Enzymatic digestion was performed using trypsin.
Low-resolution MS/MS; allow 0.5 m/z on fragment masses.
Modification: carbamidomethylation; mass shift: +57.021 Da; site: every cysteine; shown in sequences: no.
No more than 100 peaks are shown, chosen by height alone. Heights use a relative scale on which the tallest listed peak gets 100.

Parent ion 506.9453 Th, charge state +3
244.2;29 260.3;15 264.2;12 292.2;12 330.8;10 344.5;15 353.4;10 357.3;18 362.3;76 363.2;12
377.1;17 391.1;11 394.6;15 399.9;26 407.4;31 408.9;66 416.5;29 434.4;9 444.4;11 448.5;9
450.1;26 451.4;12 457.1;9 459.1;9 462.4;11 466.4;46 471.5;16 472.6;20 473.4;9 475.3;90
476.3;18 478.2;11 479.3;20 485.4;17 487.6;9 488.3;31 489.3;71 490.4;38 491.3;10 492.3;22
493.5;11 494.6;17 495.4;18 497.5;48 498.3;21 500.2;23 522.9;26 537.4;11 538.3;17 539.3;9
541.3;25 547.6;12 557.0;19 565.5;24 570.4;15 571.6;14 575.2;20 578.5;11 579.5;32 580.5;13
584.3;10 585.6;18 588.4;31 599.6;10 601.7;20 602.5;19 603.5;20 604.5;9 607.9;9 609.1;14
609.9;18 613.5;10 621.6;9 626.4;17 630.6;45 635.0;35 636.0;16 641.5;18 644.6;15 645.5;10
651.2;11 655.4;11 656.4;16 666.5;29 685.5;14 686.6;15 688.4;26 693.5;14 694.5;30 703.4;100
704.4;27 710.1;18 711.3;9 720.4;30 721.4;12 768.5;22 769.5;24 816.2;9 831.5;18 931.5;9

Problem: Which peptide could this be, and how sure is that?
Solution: MKVSELQDLIGSAK
Match confidence: 99%
Other contenders: -

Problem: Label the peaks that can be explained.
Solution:
m/z 362.3: y(4)
m/z 363.2: y(4) M+1
m/z 408.9: b(7)++
m/z 466.4: b(8)++
m/z 475.3: y(5)
m/z 476.3: y(5) M+1
m/z 522.9: b(9)++
m/z 537.4: y(10)++
m/z 575.2: b(5)
m/z 579.5: b(10)++
m/z 588.4: y(6)
m/z 607.9: b(11)++
m/z 630.6: y(12)++
m/z 688.4: b(6)
m/z 694.5: y(13)++
m/z 703.4: y(7)
m/z 704.4: y(7) M+1
m/z 831.5: y(8)
m/z 931.5: b(8)

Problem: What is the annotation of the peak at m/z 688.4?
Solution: m/z 688.4, ion b(6), the first 6 residues (MKVSEL), charge 1+.

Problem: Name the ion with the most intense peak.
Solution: Peak at m/z 703.4, assigned y(7): the last 7 residues (DLIGSAK), charge 1+.

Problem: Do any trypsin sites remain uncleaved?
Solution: 1 found, after K2.